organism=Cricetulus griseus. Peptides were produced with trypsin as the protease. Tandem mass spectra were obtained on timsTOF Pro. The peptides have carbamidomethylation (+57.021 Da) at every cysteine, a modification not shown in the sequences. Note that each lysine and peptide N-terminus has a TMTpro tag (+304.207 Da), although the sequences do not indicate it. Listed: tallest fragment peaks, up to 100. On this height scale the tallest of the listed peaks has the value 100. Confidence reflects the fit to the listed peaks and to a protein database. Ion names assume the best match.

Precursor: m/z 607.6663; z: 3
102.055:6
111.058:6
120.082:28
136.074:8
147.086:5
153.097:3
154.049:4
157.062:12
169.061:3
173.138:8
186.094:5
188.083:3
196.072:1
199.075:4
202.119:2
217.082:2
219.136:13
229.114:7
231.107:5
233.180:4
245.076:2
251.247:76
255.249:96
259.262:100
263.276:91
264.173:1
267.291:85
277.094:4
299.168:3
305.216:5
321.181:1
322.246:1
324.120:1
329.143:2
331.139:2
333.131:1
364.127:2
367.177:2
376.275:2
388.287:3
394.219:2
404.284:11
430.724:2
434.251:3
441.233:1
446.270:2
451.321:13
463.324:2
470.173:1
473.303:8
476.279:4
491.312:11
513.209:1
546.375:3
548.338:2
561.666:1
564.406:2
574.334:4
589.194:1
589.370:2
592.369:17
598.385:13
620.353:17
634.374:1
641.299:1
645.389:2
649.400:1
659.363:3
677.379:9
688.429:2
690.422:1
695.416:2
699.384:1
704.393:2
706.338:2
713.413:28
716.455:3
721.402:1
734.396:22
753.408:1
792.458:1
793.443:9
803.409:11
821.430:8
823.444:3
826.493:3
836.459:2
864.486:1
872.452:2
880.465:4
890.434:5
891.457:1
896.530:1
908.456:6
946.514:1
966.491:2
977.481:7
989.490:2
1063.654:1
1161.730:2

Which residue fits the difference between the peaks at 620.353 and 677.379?
Gap: 57.026 | Match: glycine (G) | Residue mass: 57.021

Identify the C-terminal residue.
K, lysine.

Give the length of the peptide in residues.
Residue count: 12.

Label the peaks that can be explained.
102.055 imm E
120.082 imm F
404.284 b1+
451.321 y1+
463.324 a2+
473.303 b2-H2O+
491.312 b2+
592.369 a3+
598.385 y2+
620.353 b3+
659.363 b4-H2O+
677.379 b4+
713.413 y3+
734.396 b5+
803.409 b6-H2O+
821.430 b6+
826.493 y4+
880.465 a7+
908.456 b7+
977.481 b8-H2O+

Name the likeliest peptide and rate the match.
VSEGGSSSIDFK
Probability correct: 99%
Close rivals: none close

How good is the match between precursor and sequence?
Calculated m/z: 607.6677; error: -2.3 ppm.

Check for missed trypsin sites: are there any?
None were missed.

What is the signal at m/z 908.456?
m/z 908.456 is due to b7+, that is, the first 7 residues (VSEGGSS), charge 1+.